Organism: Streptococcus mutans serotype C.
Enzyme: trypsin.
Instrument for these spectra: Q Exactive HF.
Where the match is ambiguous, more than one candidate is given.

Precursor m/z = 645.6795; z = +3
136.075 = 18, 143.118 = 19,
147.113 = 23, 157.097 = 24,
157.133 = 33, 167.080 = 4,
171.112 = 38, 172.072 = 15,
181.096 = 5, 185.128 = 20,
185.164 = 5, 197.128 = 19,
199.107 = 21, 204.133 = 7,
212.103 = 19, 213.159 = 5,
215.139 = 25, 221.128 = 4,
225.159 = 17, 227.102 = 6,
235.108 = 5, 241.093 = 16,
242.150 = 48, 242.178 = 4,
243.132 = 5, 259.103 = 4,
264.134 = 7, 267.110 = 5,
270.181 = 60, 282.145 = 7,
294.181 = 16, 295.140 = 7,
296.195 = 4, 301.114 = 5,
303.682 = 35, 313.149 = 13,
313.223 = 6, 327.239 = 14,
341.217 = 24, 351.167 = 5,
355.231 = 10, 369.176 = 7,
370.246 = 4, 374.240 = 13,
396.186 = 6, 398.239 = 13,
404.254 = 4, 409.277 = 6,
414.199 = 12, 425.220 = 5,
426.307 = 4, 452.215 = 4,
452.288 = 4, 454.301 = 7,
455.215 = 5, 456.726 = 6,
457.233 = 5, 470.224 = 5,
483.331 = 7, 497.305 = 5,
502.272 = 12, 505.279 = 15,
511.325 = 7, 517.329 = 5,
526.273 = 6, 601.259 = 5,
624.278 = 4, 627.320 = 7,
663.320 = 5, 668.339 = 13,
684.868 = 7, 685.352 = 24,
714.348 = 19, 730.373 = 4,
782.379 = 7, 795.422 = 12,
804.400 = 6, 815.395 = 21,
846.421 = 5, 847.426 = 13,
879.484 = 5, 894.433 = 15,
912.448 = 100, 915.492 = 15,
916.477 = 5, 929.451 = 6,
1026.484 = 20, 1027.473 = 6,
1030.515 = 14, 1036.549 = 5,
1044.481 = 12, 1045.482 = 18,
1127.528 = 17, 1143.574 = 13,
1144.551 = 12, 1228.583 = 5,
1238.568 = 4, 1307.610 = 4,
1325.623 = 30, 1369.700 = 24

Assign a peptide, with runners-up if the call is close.
GVLAGIVPTTNPTSTTMFK
ID confidence: near certain

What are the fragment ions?
- y1, 147.113
- b2, 157.097
- int LAG, 242.150
- b3, 270.181
- y2, 294.181
- int TNP-H2O, 295.140
- int TNP, 313.149
- a4, 313.223
- b4, 341.217
- int LAGI, 355.231
- a5, 370.246
- b5, 398.239
- int PTTN, 414.199
- y3, 425.220
- y8++, 456.726
- a6, 483.331
- b6, 511.325
- y4, 526.273
- y5, 627.320
- y12++, 663.320
- y6, 714.348
- y7, 815.395
- y8-H2O, 894.433
- y8, 912.448
- y9, 1026.484
- y10, 1127.528
- y11, 1228.583
- y12, 1325.623

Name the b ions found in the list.
b2, b3, b4, b5 and b6.

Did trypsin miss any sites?
No missed sites.

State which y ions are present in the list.
y1, y2, y3, y4, y5, y6, y7, y8, y9, y10, y11 and y12.

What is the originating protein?
Aldehyde-alcohol dehydrogenase (adhE, A0AAX1K2M4), residues 116 to 134.